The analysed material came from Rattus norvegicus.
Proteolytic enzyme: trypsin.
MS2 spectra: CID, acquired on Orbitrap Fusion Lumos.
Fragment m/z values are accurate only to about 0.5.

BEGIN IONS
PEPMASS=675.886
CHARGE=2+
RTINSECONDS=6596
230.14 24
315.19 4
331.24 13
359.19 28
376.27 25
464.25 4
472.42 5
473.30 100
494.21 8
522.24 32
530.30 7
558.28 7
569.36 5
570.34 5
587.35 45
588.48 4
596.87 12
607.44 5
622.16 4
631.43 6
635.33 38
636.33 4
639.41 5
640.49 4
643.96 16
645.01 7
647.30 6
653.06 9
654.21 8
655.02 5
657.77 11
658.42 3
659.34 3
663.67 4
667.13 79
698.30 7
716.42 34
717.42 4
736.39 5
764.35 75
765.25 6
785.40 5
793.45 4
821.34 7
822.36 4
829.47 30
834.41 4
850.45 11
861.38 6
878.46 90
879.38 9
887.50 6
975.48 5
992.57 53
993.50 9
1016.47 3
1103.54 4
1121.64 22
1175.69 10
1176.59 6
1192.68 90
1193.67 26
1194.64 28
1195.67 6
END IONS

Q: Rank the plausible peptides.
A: [TMT6plex]-EYLENPK[TMT6plex]
Chance of being right: 99%

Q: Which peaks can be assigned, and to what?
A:
m/z 376.27: y1 +K[TMT6plex]
m/z 473.30: y2 +P
m/z 587.35: y3 +N
m/z 716.42: y4 +E
m/z 829.47: y5 +L
m/z 992.57: y6 +Y
m/z 359.19: b1 +[TMT6plex]-E
m/z 522.24: b2 +Y
m/z 635.33: b3 +L
m/z 764.35: b4 +E
m/z 878.46: b5 +N
m/z 569.36: y3-H2O
m/z 698.30: y4-H2O
m/z 861.38: b5-NH3
m/z 331.24: a1
m/z 494.21: a2
m/z 607.44: a3
m/z 736.39: a4
m/z 850.45: a5
m/z 667.13: precursor-H2O^2
m/z 588.48: y3 isotope
m/z 636.33: b3 isotope
m/z 717.42: y4 isotope
m/z 765.25: b4 isotope
m/z 879.38: b5 isotope
m/z 993.50: y6 isotope

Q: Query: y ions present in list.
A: y1, y2, y3, y4, y5 and y6.

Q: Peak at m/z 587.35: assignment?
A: The peak at m/z 587.35 belongs to y3, i.e. the last 3 residues (NPK), charge 1+.